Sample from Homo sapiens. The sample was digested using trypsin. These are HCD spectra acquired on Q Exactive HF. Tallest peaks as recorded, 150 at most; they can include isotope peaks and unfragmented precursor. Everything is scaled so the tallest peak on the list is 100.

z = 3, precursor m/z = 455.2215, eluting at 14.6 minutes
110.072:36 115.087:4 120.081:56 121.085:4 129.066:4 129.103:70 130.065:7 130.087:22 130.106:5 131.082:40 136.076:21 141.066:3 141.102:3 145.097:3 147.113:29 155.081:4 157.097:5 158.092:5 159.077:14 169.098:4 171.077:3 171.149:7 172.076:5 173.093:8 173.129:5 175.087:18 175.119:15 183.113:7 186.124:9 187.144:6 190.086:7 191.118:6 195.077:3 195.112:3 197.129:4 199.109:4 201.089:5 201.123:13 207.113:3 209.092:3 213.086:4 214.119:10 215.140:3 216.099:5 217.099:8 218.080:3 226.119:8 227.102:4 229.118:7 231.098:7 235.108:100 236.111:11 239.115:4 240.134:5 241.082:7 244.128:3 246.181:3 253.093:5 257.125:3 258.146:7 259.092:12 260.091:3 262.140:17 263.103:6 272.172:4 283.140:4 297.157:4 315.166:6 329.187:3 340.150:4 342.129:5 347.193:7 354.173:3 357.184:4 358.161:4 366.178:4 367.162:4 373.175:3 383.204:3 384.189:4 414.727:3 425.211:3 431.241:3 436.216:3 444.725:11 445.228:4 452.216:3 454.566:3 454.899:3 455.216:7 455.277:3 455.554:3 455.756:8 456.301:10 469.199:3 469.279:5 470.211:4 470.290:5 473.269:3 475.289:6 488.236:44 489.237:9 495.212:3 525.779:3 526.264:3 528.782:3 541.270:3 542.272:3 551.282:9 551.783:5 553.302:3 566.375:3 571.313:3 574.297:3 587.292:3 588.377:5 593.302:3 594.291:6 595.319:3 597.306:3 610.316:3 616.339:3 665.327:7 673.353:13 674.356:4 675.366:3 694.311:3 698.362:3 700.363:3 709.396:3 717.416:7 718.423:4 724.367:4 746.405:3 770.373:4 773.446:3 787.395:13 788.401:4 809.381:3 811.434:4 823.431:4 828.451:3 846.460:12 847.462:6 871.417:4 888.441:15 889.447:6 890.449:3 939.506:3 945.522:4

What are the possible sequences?
DFGGVTNGKPEDK [very high, 99%]

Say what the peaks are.
120.081: imm. F | 121.085: imm. F 13C | 129.103: y1-H2O | 130.087: y1-NH3 | 130.106: y1-H2O 13C | 147.113: y1 | 214.119: internal-GGV | 235.108: a2 | 236.111: a2 13C | 240.134: internal-GVT-H2O | 244.128: y2-H2O | 258.146: internal-GVT | 262.140: y2 | 263.103: b2 | 297.157: internal-VTN-H2O | 315.166: internal-VTN | 342.129: internal-PED | 373.175: y3-H2O | 436.216: y8-NH3(2+) | 444.725: y8(2+) | 445.228: y8(2+) 13C | 488.236: y4 | 489.237: y4 13C | 542.272: y11-H2O(2+) | 551.282: y11(2+) | 551.783: y11(2+) 13C | 673.353: y6 | 674.356: y6 13C | 770.373: y7-NH3 | 787.395: y7 | 788.401: y7 13C | 871.417: y8-NH3 | 888.441: y8 | 889.447: y8 13C | 890.449: y8 13C2

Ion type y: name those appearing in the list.
y1, y2, y4, y6, y7, y8 and y11.

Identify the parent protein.
Complex I assembly factor ACAD9, mitochondrial (ACAD9, Q9H845), residues 250 to 262.

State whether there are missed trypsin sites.
There are none.

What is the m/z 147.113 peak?
The ion y1 gives the peak at m/z 147.113; it corresponds to the last residue (K), charge 1+.